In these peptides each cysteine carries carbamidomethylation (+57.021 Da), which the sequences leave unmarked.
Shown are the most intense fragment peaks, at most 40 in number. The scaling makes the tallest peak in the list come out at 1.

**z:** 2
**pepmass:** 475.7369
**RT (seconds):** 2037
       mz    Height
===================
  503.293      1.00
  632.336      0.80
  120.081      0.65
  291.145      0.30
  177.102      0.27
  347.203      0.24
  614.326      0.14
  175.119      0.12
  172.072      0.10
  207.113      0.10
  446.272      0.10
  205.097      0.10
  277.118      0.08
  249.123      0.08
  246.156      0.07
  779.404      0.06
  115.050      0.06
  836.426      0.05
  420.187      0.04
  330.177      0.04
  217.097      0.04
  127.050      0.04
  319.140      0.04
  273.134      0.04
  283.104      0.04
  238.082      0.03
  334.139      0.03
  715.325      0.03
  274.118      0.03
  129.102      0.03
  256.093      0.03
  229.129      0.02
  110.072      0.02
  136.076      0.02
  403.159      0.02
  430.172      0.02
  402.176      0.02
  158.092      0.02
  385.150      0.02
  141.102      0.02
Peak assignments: 175.119: y1 +R; 246.156: y2 +A; 347.203: y3 +T; 446.272: y4 +V; 503.293: y5 +G; 632.336: y6 +E; 779.404: y7 +F; 836.426: y8 +G; 115.050: b2 +GG; 172.072: b3 +G; 319.140: b4 +F; 158.092: y1-NH3; 229.129: y2-NH3; 330.177: y3-NH3; 614.326: y6-H2O; 430.172: b5-H2O; 291.145: a4; 177.102: int. GF-CO; 205.097: int. GF; 249.123: int. FE-CO; 277.118: int. FE; 334.139: int. GFE; 120.081: imm(F)
Rank 1: GGGFEGVTAR [0.99]
Formula: C40H63N13O14 | Calculated monoisotopic mass: 949.4617 Da | Intensity explained: 88% | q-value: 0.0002 | Precursor neutral mass: 949.459 Da | Order not fixed by the main ion series: none

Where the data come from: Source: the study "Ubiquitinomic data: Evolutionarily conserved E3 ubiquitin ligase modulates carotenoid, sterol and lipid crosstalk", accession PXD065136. The material is from Phaffia rhodozyma. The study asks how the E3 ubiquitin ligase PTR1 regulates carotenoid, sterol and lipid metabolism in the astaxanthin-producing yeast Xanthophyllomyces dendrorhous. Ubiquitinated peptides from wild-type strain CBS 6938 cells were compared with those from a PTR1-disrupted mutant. Sample conditions: strain: CBS 6938; genotype: wild type; material: cells; time: 12 h culture; extract: K-ε-GG ubiquitin remnant peptide enrichment. Proteolytic enzyme: trypsin. Instrument = Q Exactive HF-X; fragmentation = HCD.